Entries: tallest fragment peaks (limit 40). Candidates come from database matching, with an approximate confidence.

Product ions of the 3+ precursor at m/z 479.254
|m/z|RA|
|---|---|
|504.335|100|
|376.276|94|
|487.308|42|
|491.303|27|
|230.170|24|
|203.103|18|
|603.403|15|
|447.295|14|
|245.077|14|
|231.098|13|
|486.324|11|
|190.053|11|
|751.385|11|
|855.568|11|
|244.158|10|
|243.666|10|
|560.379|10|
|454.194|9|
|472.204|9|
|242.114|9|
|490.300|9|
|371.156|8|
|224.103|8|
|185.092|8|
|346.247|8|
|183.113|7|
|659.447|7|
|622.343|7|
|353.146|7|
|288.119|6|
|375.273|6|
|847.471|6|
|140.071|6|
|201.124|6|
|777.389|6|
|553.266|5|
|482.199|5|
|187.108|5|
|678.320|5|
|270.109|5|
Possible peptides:
1) TEGTTVDEVQK(tmt) - 0.99
Monoisotopic mass: 1434.7405 Da
Matched intensity: 66%
Backbone bonds with an ion: 6 of 10
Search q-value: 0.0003
Protein: Complement component C8 alpha chain (C8a, Q8K182)
Position in protein: 364-374
Species: Mus musculus
Order taken from the database: T1-E2, T4-V6, D7-E8
Peak labels:
| m/z | ion |
|---|---|
| 183.113 | int(TV-H2O) |
| 201.124 | int(TV) |
| 203.103 | a2+ |
| 230.170 | tag ion |
| 231.098 | b2+ |
| 244.158 | y2-NH3++ |
| 245.077 | int(DE) |
| 270.109 | b3-H2O+ |
| 288.119 | b3+ |
| 371.156 | b4-H2O+ |
| 376.276 | y1+ |
| 472.204 | b5-H2O+ |
| 486.324 | y2-H2O+ |
| 487.308 | y2-NH3+ |
| 504.335 | y2+ |
| 603.403 | y3+ |
| 847.471 | y5+ |

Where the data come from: The sample derives from Mus musculus. Experimental condition: run type: fraction series; material: liver; genotype: Hlcs floxed; time: 24 h fasted; tmt mix: eGFP-injected control and iCre-injected Hlcs liver knockout; fraction: 20. Digestion was done with trypsin. How were the spectra acquired? On Orbitrap Fusion Lumos, using HCD.